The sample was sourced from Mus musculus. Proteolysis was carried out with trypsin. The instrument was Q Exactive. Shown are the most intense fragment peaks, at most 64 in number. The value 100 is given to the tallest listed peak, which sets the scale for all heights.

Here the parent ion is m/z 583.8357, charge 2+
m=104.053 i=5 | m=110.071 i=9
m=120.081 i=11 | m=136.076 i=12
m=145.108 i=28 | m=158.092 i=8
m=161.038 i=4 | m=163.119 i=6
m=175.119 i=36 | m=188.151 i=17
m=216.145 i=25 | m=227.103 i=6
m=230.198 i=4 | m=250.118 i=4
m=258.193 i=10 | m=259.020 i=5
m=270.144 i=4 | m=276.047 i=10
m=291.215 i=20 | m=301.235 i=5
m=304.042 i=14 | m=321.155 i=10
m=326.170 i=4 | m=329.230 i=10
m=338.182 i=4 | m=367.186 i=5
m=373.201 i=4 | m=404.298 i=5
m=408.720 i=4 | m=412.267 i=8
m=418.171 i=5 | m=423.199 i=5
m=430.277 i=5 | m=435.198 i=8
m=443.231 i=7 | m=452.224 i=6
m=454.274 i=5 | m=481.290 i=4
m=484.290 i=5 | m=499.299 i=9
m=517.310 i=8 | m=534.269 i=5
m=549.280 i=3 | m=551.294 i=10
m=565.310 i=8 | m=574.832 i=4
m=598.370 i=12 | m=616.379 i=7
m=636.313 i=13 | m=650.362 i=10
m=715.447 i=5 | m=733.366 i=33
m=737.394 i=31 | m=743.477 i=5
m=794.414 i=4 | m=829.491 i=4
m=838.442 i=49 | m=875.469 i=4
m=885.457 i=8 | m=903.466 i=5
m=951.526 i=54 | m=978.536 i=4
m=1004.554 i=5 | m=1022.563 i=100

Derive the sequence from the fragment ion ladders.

The precursor ion (m/z 583.8357, charge 2+) has a neutral mass of 1165.657 Da.

In the y series, reading runs from the C-terminus and begins at water plus a proton (19.018):
y1 175.119: +156.101 = R
y2 338.182: +163.063 = Y
y3 452.224: +114.042 = N
y4 551.294: +99.070 = V
y5 650.362: +99.068 = V
y6 737.394: +87.032 = S
y7 838.442: +101.048 = T
y8 951.526: +113.084 = L/I
From the final y ion to the whole peptide (MH+): 215.14 = A with the terminal +144.10

With a proton (1.007) as the starting point, the b ladder from the N-terminus reads:
b1 216.145: +215.138 = A with the terminal +144.10
b2 329.230: +113.085 = L/I
b3 430.277: +101.047 = T
b4 517.310: +87.033 = S
b5 616.379: +99.069 = V
b6 715.447: +99.068 = V
b7 829.491: +114.044 = N
Last b ion to whole peptide (MH+, less water): 319.16 = a gap that could be R + Y

Peptide matched to the spectrum: [+144.1021]-ALTSVVNYR, computed mass 1165.658 Da. Caveat: nothing in these steps tells L from I.

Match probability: 0.99
Fragment annotation: 136.08 immonium Y, 145.11 cleaved tag, 158.09 y1-17, 175.12 y1, 188.15 a1, 216.15 b1, 301.24 a2, 321.16 y2-17, 329.23 b2, 338.18 y2, 412.27 b3-18, 430.28 b3, 435.20 y3-17, 452.22 y3, 499.30 b4-18, 517.31 b4, 534.27 y4-17, 551.29 y4, 574.83 p-18^2+, 598.37 b5-18, 616.38 b5, 650.36 y5, 715.45 b6, 737.39 y6, 829.49 b7, 838.44 y7, 951.53 y8